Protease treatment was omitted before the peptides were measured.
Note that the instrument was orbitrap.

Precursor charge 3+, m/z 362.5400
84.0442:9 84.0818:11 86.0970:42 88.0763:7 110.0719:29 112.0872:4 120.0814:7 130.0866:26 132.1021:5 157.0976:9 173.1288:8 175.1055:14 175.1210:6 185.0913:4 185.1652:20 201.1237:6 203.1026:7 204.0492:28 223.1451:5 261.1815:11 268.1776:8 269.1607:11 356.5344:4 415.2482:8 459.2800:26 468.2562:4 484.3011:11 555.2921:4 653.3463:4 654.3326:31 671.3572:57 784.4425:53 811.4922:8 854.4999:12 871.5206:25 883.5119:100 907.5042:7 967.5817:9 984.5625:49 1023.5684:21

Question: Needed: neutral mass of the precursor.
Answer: By the relation M = (m/z − 1.00728) × 3, M is 1084.598 Da.

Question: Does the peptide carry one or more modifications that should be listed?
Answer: No modification to report.

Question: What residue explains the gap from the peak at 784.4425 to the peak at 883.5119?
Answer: A difference of 99.0694 is observed; it matches valine (V), residue mass 99.0684.

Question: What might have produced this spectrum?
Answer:
* TTVLPDRQR | 99%

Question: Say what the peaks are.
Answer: Q-NH3 immonium 84.0442; L/I immonium 86.0970; R-NH3 immonium 112.0872; internal TV-CO 173.1288; a2 175.1055; y1 175.1210; b2-H2O 185.0913; internal TV 201.1237; b2 203.1026; prec-H2O(3+) 356.5344; y3 459.2800; y5-H2O 653.3463; y5-NH3 654.3326; y5 671.3572; y6 784.4425; y7 883.5119; y8 984.5625

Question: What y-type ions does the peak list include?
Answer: y1, y3, y5, y6, y7 and y8.

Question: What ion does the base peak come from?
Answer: At m/z 883.5119: y7, corresponding to the last 7 residues (VLPDRQR), charge 1+.

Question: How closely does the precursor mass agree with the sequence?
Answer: Calculation gives m/z 362.5402, hence an error of -0.7 ppm.

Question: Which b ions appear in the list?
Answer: b2.